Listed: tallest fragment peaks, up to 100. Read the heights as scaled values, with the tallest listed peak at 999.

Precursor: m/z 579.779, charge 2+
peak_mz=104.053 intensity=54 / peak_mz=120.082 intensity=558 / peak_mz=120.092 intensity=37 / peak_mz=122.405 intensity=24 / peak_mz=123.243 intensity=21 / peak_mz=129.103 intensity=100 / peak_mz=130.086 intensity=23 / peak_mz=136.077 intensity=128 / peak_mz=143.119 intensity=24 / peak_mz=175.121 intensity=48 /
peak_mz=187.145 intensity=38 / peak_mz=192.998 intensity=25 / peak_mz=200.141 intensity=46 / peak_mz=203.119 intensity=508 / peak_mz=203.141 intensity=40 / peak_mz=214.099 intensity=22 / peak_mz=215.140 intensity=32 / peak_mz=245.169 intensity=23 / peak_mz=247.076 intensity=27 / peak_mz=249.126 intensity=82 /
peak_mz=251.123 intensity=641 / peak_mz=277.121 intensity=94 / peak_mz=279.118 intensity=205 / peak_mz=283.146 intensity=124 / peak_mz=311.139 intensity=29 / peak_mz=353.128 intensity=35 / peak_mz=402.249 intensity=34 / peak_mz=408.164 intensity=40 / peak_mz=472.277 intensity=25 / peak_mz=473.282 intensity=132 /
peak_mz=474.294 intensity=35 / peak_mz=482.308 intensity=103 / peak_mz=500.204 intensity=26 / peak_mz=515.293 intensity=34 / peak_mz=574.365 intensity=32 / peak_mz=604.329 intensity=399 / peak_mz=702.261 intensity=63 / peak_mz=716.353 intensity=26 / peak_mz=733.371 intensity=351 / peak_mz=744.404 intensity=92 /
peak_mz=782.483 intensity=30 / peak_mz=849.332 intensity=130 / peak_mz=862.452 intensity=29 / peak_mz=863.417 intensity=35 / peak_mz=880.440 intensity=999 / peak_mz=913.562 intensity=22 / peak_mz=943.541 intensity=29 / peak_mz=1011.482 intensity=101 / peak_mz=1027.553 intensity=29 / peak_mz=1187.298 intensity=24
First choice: FMFEMANIR
ID confidence: 99%
Modified residues: none; Calculated monoisotopic mass: 1157.5362 Da; Intensity explained: 65%; Cleavages seen: 7 of 8; Neutral mass: 1157.543 Da; Order taken from the database: N7-I8
Ions assigned: 880.44 y7; 251.12 a2; 120.08 imm F; 604.33 y5; 733.37 y6; 279.12 b2; 473.28 y4; 1011.48 y8; 277.12 internal FE; 249.13 internal FE-CO; 104.05 imm M; 175.12 y1; 408.16 internal MFE; 863.42 y7-NH3; 402.25 y3

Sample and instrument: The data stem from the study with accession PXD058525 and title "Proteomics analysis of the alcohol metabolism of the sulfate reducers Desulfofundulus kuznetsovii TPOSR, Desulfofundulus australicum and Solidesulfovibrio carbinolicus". Experimental condition: material: cells; genotype: wild type; treatment: electron donor: methanol; dose: 20 mM; medium: sulfate basal medium with cobalt and vitamin B12; time: mid-exponential phase. Proteolytic enzyme: trypsin. Data were collected with HCD fragmentation on Orbitrap Exploris 480.